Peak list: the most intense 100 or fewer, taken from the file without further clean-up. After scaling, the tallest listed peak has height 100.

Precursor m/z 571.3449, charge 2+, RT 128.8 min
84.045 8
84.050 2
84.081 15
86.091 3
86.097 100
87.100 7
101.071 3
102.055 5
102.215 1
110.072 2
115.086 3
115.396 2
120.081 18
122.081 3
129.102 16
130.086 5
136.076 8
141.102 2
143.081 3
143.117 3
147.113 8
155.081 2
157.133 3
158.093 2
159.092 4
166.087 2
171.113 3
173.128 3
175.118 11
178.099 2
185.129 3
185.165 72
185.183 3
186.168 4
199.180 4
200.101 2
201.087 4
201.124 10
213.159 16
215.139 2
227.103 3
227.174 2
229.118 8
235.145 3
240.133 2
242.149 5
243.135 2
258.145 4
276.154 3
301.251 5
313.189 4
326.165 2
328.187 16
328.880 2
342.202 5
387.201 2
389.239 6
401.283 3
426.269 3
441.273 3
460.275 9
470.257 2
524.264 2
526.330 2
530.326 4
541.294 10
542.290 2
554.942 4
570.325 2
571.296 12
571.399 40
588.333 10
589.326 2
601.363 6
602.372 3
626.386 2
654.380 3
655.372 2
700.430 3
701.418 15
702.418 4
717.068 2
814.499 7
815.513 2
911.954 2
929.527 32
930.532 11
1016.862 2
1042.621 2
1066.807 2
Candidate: VIDLLQALEK
Confidence in the match: 99%
PTMs: none
Calculated monoisotopic mass: 1140.6754 Da
Mass error: -0.2 ppm
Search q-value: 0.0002
Protein: ABC1 atypical kinase-like domain-containing protein (PANT1444_LOCUS3733, A0A7S0E5U1)
Position in protein: 288-297
Fragment ions:
Imm-E-H2O: 84.045
Imm-K-NH3: 84.081
Imm-L/I: 86.097
Imm-L/I isotope: 87.100
Imm-Q: 101.071
Imm-E: 102.055
y1-H2O: 129.102
y1-NH3: 130.086
y1: 147.113
int AL-CO: 157.133
int AL: 185.129
a2: 185.165
a2 isotope: 186.168
int LL-CO: 199.180
int QA: 200.101
int ID-CO: 201.124
b2: 213.159
int LE-CO: 215.139
int LL: 227.174
int ID: 229.118
int LQ: 242.149
int LE: 243.135
y2-H2O: 258.145
y2: 276.154
int LQA: 313.189
b3: 328.187
y6-H2O²⁺: 342.202
y3: 389.239
int LLQA: 426.269
b4: 441.273
y4: 460.275
int DLLQ: 470.257
y5: 588.333
y6: 701.418
y6 isotope: 702.418
y7: 814.499
y8: 929.527
y8 isotope: 930.532
y9: 1042.621

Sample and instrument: The study isolates and characterises a virophage (PgVV-14T) that co-infects the alga Phaeocystis globosa together with the giant virus PgV-14T. Proteomics was done on purified viral particles, a virophage-only lysate, and infected versus control cells at early, middle and late infection (4, 6 and 8 h). The sample: method: Q Exactive HF. Cleavage enzyme: trypsin. The technique used to fragment the peptides was HCD.